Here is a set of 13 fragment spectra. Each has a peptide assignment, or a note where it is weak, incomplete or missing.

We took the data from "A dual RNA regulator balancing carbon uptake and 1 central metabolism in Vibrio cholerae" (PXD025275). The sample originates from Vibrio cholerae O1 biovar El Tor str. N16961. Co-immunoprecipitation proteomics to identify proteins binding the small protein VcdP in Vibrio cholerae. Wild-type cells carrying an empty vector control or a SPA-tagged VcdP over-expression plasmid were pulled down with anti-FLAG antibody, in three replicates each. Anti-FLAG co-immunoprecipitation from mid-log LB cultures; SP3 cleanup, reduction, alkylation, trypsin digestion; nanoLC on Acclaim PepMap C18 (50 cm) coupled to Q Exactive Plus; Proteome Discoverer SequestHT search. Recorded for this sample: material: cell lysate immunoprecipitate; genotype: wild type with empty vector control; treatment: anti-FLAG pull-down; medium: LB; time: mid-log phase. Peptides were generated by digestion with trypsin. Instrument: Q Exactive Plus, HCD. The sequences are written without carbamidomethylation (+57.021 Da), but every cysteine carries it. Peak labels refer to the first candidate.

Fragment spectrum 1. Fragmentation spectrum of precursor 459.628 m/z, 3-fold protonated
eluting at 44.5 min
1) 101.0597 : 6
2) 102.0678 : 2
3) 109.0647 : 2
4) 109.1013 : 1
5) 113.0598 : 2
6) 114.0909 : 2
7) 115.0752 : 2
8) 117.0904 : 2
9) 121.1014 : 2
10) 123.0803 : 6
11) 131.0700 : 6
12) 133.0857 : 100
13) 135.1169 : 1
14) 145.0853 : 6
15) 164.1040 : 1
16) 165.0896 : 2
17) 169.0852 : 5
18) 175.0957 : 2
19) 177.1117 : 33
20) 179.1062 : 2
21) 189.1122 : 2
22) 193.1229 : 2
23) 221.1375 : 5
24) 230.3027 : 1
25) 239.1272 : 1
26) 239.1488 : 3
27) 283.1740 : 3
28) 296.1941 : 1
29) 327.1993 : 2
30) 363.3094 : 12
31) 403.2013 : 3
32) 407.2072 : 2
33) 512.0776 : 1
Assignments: no assignments
Likeliest peptide: no reliable match

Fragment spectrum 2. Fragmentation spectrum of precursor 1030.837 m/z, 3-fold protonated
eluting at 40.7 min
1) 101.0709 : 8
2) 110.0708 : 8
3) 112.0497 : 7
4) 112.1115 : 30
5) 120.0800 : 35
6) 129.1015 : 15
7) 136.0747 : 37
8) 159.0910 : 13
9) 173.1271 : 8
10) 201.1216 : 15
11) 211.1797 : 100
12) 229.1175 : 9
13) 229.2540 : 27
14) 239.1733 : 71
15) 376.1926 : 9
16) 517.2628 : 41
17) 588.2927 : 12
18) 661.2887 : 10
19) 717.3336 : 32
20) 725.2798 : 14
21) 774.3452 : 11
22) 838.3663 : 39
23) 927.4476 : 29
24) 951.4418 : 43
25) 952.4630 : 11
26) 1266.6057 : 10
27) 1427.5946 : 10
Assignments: no assignments
Likeliest peptide: none found

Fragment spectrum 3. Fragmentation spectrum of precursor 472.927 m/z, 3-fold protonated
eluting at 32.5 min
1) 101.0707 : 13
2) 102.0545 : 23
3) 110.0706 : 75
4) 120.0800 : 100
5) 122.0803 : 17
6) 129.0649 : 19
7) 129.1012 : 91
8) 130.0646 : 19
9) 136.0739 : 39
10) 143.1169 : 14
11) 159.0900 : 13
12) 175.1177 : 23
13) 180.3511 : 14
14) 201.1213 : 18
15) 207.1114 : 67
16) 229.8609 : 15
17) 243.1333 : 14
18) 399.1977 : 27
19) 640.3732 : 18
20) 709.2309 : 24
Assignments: no assignments
Likeliest peptide: no confident match

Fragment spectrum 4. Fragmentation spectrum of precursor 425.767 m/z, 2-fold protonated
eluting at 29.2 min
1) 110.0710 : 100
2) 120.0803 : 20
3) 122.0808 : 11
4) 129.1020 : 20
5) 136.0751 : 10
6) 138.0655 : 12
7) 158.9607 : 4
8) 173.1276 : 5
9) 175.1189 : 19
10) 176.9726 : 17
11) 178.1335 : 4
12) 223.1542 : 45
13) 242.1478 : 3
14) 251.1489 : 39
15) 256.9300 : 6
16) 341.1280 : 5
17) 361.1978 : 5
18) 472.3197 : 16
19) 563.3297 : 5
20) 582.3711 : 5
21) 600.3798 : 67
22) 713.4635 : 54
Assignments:
110.0710 → immonium H
175.1189 → y1
223.1542 → a2
242.1478 → internal QL
251.1489 → b2
563.3297 → b5
600.3798 → y5
713.4635 → y6
Likeliest peptide: HIAQLIR (likely)

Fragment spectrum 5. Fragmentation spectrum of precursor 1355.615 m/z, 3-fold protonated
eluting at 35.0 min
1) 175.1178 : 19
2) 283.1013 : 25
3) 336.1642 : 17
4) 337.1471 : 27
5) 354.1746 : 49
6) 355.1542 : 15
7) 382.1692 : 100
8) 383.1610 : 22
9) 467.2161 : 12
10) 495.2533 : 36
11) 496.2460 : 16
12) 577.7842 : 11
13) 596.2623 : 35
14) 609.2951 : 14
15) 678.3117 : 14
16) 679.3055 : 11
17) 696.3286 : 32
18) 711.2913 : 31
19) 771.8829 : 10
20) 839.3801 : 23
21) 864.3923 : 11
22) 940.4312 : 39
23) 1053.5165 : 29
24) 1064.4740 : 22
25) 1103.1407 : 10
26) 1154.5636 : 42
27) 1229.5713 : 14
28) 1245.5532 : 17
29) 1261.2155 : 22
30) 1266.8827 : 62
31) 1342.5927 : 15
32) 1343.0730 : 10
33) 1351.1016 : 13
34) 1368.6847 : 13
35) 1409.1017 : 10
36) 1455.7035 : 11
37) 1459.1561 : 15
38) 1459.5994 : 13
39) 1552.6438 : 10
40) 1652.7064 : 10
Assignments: no assignments
Likeliest peptide: no peptide assigned

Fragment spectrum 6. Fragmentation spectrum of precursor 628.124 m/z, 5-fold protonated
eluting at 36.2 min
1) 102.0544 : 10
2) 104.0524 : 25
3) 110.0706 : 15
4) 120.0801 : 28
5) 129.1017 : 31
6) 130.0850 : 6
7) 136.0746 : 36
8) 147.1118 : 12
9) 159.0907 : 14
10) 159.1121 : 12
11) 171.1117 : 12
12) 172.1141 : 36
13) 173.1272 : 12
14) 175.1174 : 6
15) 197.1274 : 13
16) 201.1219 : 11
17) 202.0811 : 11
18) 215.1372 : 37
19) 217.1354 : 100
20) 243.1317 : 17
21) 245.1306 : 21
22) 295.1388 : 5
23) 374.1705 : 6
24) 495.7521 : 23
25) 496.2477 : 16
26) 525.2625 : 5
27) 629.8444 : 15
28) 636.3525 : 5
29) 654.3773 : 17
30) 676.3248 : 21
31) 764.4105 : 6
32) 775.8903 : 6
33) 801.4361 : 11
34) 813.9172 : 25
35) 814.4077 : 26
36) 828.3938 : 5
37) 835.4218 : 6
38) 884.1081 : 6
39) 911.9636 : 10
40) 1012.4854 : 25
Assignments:
102.0544 → immonium E
104.0524 → immonium M
110.0706 → immonium H
120.0801 → immonium F
129.1017 → y1-H2O
130.0850 → y1-NH3
136.0746 → immonium Y
147.1118 → y1
173.1272 → internal LS-CO
197.1274 → internal PV
201.1219 → internal LS
202.0811 → internal SN
215.1372 → internal TI
217.1354 → a2
243.1317 → internal IE
245.1306 → b2
374.1705 → b3
636.3525 → y6
764.4105 → y7
813.9172 → y15(2+)
884.1081 → y24(3+)
911.9636 → y17(2+)
Likeliest peptide: MIELSNVNLHYPVPGHFSHSLQTTISSK (very likely)
Molecular formula: C140H218N38O42S | Residues the ladder does not order: M1-I2, S5-Y11, P12-V13, P14-L21, T23-S27

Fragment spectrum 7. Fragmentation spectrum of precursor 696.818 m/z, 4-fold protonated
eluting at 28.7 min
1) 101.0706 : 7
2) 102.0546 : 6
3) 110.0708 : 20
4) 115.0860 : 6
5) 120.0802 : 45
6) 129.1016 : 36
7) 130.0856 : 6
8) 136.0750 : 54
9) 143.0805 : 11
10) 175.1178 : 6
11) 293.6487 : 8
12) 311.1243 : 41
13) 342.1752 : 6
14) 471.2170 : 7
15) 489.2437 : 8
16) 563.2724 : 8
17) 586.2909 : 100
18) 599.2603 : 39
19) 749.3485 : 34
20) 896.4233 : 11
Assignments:
101.0706 → immonium Q
102.0546 → immonium E
110.0708 → immonium H
115.0860 → a2
120.0802 → immonium F
136.0750 → immonium Y
143.0805 → b2
175.1178 → y1
293.6487 → y5(2+)
342.1752 → b4
471.2170 → b5
489.2437 → y4
586.2909 → y5
749.3485 → y6
896.4233 → y7
Likeliest peptide: AAAQESGATVHM[+15.9949]GVTASSDTFYPGQER (very likely)
Molecular formula: C116H178N34O44S | Residues the ladder does not order: A3-Q4, S6-T20, G24-E26

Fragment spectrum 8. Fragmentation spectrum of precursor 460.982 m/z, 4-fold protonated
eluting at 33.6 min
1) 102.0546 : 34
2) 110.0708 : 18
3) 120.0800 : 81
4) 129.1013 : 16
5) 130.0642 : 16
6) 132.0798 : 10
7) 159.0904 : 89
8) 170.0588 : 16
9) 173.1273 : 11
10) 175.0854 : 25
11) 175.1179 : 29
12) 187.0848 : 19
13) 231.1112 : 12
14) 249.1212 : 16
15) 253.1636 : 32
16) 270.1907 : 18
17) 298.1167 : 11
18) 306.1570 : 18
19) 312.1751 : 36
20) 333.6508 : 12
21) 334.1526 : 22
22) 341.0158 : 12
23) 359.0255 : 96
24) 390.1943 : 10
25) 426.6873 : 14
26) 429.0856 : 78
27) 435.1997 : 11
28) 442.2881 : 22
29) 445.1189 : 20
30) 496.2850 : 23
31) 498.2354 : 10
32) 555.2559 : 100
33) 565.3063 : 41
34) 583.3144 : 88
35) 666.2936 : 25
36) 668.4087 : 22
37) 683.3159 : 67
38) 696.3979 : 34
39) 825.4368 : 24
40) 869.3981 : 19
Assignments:
102.0546 → immonium E
110.0708 → immonium H
120.0800 → immonium F
159.0904 → immonium W
175.1179 → y1
253.1636 → b2-NH3
270.1907 → b2
306.1570 → internal FW-CO
312.1751 → y2
333.6508 → y6-NH3(2+)
334.1526 → internal FW
426.6873 → y7-NH3(2+)
435.1997 → y7(2+)
496.2850 → b4
498.2354 → y4
555.2559 → y5
565.3063 → b5-H2O
583.3144 → b5
666.2936 → y6-NH3
683.3159 → y6
696.3979 → b6
825.4368 → b7
869.3981 → y7
Likeliest peptide: IRPESLEFWQGGEHR (near certain)
Molecular formula: C82H121N25O24 | Residues the ladder does not order: I1-R2, P3-E4, G12-E13

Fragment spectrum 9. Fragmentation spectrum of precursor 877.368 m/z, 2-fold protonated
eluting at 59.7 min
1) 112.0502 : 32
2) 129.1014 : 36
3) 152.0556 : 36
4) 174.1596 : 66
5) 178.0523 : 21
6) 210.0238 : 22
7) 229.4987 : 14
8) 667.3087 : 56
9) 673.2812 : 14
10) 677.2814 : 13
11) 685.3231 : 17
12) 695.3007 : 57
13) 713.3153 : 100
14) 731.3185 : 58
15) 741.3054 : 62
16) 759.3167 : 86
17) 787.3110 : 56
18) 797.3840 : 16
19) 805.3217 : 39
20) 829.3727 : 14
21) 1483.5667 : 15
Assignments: no assignments
Likeliest peptide: unidentified

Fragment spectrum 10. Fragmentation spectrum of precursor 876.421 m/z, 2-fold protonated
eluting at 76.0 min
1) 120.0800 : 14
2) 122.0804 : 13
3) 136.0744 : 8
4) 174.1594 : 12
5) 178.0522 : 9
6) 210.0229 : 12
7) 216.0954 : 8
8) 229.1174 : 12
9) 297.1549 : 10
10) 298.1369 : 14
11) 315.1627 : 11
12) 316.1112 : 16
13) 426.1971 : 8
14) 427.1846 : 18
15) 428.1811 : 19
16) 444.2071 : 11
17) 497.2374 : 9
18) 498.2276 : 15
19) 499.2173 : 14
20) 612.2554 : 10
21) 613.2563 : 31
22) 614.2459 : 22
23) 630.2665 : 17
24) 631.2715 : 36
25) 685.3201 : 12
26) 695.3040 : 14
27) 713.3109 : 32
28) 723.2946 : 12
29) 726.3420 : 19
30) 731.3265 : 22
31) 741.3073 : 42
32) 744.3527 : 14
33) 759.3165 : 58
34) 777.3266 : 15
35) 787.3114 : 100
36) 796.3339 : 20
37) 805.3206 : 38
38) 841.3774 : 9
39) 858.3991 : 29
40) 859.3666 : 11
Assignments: no assignments
Likeliest peptide: no reliable match

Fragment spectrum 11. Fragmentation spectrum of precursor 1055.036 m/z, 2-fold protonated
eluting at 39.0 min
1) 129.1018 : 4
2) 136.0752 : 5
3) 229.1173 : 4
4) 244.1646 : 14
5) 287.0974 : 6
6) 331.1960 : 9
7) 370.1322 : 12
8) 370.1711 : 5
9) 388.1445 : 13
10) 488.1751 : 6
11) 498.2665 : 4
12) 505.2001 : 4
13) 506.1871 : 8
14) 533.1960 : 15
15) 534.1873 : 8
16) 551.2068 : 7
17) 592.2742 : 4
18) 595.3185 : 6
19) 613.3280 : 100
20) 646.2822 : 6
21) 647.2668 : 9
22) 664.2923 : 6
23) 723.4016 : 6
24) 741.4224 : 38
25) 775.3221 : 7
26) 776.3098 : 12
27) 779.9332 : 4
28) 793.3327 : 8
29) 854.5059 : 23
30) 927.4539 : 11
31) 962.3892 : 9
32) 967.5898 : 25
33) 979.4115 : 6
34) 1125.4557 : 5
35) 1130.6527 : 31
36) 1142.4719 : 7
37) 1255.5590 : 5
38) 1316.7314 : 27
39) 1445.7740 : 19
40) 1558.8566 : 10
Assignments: no assignments
Likeliest peptide: unknown

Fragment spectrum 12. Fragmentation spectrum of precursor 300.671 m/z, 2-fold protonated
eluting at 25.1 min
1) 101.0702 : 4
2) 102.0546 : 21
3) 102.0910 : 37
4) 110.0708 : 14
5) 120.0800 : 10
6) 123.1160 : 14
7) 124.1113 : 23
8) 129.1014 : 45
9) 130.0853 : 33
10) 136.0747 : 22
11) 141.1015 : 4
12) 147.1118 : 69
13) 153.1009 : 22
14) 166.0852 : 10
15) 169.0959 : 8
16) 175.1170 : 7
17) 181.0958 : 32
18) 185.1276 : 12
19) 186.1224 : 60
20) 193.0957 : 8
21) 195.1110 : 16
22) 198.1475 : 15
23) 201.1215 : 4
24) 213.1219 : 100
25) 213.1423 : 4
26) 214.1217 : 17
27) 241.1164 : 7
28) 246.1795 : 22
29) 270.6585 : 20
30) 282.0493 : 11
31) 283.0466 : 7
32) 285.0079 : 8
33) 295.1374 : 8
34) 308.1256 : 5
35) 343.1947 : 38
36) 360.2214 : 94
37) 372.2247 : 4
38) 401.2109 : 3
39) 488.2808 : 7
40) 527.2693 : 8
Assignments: no assignments
Likeliest peptide: unassigned

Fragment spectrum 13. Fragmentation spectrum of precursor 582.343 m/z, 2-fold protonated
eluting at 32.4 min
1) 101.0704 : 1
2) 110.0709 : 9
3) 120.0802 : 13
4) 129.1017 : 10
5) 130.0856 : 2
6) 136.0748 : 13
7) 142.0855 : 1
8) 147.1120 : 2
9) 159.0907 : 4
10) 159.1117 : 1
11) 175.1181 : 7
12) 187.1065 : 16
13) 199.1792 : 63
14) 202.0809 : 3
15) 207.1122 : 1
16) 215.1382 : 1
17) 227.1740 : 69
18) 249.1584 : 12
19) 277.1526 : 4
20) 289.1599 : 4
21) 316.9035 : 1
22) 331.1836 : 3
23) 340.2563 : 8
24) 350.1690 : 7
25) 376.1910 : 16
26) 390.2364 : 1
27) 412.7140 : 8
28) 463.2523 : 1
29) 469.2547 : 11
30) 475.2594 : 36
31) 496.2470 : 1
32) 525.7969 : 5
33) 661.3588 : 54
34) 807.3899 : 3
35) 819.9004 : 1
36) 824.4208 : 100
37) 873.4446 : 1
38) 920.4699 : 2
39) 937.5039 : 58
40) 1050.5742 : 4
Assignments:
110.0709 → immonium H
129.1017 → y1-H2O
130.0856 → y1-NH3
147.1120 → y1
199.1792 → a2
227.1740 → b2
469.2547 → y8(2+)
525.7969 → y9(2+)
920.4699 → y8-NH3
937.5039 → y8
Likeliest peptide: LIKEEVPHAK (long shot)